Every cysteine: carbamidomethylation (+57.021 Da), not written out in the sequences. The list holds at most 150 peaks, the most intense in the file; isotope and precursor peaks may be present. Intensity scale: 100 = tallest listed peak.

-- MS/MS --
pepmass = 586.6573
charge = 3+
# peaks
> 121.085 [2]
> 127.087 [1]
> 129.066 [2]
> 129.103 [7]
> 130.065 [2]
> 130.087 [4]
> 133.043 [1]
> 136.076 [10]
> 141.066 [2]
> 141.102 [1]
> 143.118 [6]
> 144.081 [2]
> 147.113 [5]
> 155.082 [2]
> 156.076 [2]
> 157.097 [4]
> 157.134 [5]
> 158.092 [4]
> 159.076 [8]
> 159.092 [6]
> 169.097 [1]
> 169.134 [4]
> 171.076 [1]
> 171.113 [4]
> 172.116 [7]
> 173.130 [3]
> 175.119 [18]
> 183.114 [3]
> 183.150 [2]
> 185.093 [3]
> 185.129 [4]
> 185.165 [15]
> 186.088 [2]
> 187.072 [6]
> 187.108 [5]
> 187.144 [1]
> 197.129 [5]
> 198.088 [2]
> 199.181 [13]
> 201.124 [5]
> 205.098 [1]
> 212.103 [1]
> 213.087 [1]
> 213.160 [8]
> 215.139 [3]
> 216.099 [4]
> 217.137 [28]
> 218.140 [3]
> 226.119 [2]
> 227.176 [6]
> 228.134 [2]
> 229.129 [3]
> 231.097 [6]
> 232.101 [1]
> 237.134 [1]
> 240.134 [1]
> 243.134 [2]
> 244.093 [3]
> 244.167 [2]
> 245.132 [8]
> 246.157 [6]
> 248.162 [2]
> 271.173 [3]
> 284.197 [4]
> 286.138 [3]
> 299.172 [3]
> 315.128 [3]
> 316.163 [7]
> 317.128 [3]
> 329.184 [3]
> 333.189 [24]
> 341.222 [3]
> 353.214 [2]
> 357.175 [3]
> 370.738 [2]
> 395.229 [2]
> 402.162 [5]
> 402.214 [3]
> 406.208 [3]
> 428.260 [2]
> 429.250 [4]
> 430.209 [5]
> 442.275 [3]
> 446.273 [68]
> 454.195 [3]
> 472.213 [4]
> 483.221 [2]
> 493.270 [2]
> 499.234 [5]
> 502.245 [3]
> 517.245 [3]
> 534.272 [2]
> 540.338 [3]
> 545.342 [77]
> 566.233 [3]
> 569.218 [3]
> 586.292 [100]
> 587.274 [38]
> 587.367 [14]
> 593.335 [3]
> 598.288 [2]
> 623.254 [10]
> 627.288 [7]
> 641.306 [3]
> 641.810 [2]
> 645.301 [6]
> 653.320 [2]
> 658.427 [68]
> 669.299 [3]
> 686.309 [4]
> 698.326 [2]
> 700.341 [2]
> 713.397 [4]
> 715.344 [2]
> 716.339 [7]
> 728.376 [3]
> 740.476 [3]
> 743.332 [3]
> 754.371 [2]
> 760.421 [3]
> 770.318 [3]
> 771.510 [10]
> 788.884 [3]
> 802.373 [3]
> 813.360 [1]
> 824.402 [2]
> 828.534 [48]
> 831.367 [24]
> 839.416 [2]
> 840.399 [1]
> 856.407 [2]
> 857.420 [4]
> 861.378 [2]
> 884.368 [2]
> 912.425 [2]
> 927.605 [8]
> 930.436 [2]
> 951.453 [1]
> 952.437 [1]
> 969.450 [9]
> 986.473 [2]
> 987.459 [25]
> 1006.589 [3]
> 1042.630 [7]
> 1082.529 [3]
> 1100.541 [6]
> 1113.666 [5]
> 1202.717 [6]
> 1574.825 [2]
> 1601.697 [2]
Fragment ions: 129.066: internal-GA, 129.103: internal-VG-CO, 141.066: internal-AS-H2O, 143.118: internal-IG-CO, 157.097: internal-VG, 158.092: y1-NH3, 159.076: internal-AS, 171.113: internal-IG, 173.130: internal-IS-CO, 175.119: y1, 183.114: internal-IS-H2O, 185.165: internal-LV-CO, 186.088: internal-GGA, 187.072: internal-AD, 198.088: internal-SQ-H2O, 199.181: internal-IL-CO, 201.124: internal-IS, 213.160: internal-LV, 216.099: internal-SQ, 217.137: a2, 218.140: a2 13C, 227.176: internal-IL, 228.134: internal-IGG, 229.129: y2-NH3, 245.132: b2, 246.157: y2, 284.197: internal-GIL, 286.138: internal-ADV, 299.172: internal-IGGA, 315.128: internal-QAD, 316.163: y3-NH3, 333.189: y3, 402.162: internal-SQAD, 428.260: y4-H2O, 429.250: y4-NH3, 430.209: b5, 446.273: y4, 499.234: b6-H2O, 517.245: b6, 545.342: y5, 627.288: b7-H2O, 645.301: b7, 658.427: y6, 698.326: b8-H2O, 716.339: b8, 771.510: y7, 813.360: b9-H2O, 828.534: y8, 831.367: b9, 912.425: b10-H2O, 927.605: y9, 930.436: b10, 969.450: b11-H2O, 987.459: b11, 1042.630: y10, 1082.529: b12-H2O, 1100.541: b12, 1113.666: y11
Proposed sequence: MIGGASQADVGILVISAR (confidence 0.99)
Modifications: none; Formula: C75H132N22O24S; Monoisotopic mass: 1756.9506 Da; Matched intensity: 60%; Cleavages seen: 14 of 17; Termini: one end was not made by the enzyme; Residues whose order the peaks leave open: M1-I2, G3-A5

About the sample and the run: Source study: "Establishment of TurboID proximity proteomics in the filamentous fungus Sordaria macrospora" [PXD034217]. The sample comes from Sordaria macrospora. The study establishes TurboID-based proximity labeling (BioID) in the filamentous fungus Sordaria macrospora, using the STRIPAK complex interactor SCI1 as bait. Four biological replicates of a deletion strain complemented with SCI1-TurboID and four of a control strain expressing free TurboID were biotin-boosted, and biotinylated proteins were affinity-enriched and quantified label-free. Mycelium ground in liquid nitrogen, lysed, SDS-denatured; biotinylated proteins enriched on Strep-Tactin Sepharose, short SDS-PAGE, in-gel trypsin digest, C18 StageTips; nanoLC C18 50 cm, Q Exactive HF, HCD, label-free quantification (MaxQuant). Conditions of this sample: material: mycelium; medium: Sordaria Westergaard's medium with 50 nM biotin and 40 mg/L arginine; time: 4 days growth; treatment: biotin boost 10 µM, 30 min; extract: biotin affinity purification (Strep-Tactin). The proteins underwent trypsin digestion. The spectra were recorded on Q Exactive HF. Where isotope peaks gave a fragment's charge, it was converted to its singly charged m/z.